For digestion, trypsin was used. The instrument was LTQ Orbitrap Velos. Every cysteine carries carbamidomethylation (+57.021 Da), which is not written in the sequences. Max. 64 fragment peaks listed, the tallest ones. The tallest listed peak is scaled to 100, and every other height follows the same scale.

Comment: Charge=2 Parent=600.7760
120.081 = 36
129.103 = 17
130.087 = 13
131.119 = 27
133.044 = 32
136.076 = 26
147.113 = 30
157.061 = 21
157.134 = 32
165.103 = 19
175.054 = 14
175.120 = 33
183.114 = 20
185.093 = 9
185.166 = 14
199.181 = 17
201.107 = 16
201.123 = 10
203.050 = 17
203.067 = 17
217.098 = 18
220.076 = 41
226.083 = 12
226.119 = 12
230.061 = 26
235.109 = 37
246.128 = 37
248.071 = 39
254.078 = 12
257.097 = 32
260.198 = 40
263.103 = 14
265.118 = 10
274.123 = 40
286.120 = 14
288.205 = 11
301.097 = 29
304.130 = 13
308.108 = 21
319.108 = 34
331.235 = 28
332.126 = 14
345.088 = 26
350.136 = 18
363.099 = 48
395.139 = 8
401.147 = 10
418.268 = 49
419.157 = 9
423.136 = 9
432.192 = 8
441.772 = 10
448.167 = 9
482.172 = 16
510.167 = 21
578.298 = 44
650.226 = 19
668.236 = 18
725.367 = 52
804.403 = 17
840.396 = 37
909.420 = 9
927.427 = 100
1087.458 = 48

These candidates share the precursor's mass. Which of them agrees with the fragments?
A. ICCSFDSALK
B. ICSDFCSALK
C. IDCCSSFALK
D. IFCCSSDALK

B fits best.

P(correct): 99%
Assigned peaks: 147.113 [y1], 260.198 [y2], 331.235 [y3], 418.268 [y4], 578.298 [y5], 725.367 [y6], 840.396 [y7], 927.427 [y8], 1087.458 [y9], 274.123 [b2], 129.103 [y1-H2O], 130.087 [y1-NH3], 909.420 [y8-H2O], 246.128 [a2], 301.097 [CSA-H2O internal], 319.108 [CSA internal], 332.126 [SDF-H2O internal], 345.088 [CSD-H2O internal], 350.136 [SDF internal], 363.099 [CSD internal], 395.139 [FCS internal], 423.136 [DFC internal], 432.192 [CSAL internal], 510.167 [CSDF internal], 120.081 [immonium F], 133.044 [immonium C(cam)]